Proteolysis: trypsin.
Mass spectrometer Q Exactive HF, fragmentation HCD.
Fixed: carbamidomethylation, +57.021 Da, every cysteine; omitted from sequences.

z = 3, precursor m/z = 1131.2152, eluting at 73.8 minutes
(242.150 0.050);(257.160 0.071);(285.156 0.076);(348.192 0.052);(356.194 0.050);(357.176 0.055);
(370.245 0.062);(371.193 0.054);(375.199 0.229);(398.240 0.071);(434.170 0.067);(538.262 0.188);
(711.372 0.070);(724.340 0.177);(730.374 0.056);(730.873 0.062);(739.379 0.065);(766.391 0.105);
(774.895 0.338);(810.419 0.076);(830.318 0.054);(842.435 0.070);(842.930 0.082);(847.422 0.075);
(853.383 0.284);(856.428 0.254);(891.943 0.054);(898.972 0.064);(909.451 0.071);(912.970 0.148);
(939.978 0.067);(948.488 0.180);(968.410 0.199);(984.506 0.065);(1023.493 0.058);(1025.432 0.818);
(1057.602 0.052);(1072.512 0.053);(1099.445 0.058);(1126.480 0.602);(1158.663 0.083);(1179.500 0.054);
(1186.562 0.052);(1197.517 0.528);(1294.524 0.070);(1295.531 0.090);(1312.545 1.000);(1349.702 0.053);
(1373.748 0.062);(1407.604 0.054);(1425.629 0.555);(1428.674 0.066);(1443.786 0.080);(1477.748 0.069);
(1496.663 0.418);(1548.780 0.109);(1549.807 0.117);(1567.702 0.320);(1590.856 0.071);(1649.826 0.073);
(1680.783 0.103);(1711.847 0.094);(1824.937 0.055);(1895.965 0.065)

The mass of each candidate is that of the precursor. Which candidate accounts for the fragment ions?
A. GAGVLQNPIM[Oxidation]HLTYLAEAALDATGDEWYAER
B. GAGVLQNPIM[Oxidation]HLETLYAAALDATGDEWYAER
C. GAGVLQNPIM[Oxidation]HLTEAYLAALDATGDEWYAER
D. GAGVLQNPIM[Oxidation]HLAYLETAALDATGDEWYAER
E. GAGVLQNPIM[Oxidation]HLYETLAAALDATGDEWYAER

GAGVLQNPIM[Oxidation]HLTEAYLAALDATGDEWYAER, candidate C.

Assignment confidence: near certain
What each peak is:
375.199  y3
538.262  y4
724.340  y5
853.383  y6
968.410  y7
1025.432  y8
1126.480  y9
1197.517  y10
1312.545  y11
1425.629  y12
1496.663  y13
1567.702  y14
1680.783  y15
285.156  b4
398.240  b5
1477.748  b14
739.379  b14++
1548.780  b15
774.895  b15++
1711.847  b16
856.428  b16++
1824.937  b17
912.970  b17++
1895.965  b18
948.488  b18++
1179.500  y10-H2O
1294.524  y11-H2O
730.374  b14-H2O++
847.422  b16-H2O++
939.978  b18-NH3++
257.160  a4
370.245  a5
242.150  int(LQ)
348.192  int(AYL)
356.194  int(LQN)
371.193  int(AALD)
730.873  b14-H2O++ M+1
1295.531  y11-H2O M+1